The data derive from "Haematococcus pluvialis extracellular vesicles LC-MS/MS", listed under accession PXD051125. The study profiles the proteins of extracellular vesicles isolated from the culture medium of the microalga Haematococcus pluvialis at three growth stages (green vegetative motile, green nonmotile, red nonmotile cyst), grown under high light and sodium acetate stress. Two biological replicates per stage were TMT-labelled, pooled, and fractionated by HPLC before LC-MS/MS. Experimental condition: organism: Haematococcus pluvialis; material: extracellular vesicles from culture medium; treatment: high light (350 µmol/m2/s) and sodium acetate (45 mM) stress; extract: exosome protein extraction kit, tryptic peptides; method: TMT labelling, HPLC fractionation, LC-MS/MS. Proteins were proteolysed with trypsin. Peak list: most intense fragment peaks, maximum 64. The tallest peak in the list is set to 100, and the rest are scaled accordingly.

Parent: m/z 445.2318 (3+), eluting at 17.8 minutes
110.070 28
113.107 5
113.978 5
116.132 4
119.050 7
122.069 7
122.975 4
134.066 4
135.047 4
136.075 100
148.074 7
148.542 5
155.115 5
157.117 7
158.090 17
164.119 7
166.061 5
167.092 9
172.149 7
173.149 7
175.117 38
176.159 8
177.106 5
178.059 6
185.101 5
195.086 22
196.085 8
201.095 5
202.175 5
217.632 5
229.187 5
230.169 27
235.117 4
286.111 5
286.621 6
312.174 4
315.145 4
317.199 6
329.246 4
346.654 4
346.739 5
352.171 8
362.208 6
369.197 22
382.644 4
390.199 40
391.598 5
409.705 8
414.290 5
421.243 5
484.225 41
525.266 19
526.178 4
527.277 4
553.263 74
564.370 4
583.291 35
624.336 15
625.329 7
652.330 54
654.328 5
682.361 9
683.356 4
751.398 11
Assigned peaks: imm. H 110.070 | imm. Y 136.075 | y1-NH3+ 158.090 | internal-GH-CO 167.092 | y1+ 175.117 | y3++ 185.101 | internal-GH 195.086 | tag ion 230.169 | y2+ 312.174 | y3-NH3+ 352.171 | a1+ 362.208 | y3+ 369.197 | b1+ 390.199 | y4+ 484.225 | a2+ 525.266 | b2+ 553.263 | y5+ 583.291 | a3+ 624.336 | b3+ 652.330 | y6+ 682.361 | b4+ 751.398
Plausible peptides:
* [TMT6plex]-C[Carbamidomethyl]YVVVN[Deamidated]GHR (0.99)
Modifications: a TMT 6/10/11-plex tag on the N-terminus, carbamidomethylation on C1 and deamidation on N6
Theoretical neutral mass: 1332.6811 Da
Share of listed intensity explained: 72%
Residues whose order the peaks leave open: none